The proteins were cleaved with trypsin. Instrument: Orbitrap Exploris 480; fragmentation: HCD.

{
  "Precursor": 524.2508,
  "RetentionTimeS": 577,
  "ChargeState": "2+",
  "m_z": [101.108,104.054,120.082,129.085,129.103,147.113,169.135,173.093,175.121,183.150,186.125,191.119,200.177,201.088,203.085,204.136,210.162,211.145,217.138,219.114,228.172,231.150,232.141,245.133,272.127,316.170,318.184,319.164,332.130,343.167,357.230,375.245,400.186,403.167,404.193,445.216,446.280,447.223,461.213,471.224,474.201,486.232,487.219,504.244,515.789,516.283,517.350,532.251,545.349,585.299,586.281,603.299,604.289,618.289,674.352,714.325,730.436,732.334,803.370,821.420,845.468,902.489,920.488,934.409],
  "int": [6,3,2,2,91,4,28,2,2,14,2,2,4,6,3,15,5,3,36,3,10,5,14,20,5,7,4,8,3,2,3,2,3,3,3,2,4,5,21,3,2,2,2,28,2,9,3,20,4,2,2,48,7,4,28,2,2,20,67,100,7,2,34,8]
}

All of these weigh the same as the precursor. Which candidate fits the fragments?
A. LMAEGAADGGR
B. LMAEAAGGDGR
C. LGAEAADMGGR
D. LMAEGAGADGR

Choice B, LMAEAAGGDGR. The matched b and y ions number 9 for A, 11 for B, 3 for C and 8 for D.

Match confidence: 99%
Explained peaks: imm. M (104.054) | y1 (175.121) | a2 (217.138) | y2 (232.141) | b2 (245.133) | int(AEA) (272.127) | b3 (316.170) | int(MAE) (332.130) | int(MAEA) (403.167) | y4 (404.193) | b4 (445.216) | y5 (461.213) | y6 (532.251) | y8-H2O (714.325) | y8 (732.334) | y9 (803.370) | y10 (934.409)
Likely also present: KVFAVGQDGK, 2+, precursor 524.80. Ions: y1 (147.113) | y2 (204.136) | b2 (228.172) | y3 (319.164) | b3 (375.245) | b4 (446.280) | y4 (447.223) | y5 (504.244) | b5 (545.349) | y7 (674.352) | y8 (821.420) | y9 (920.488)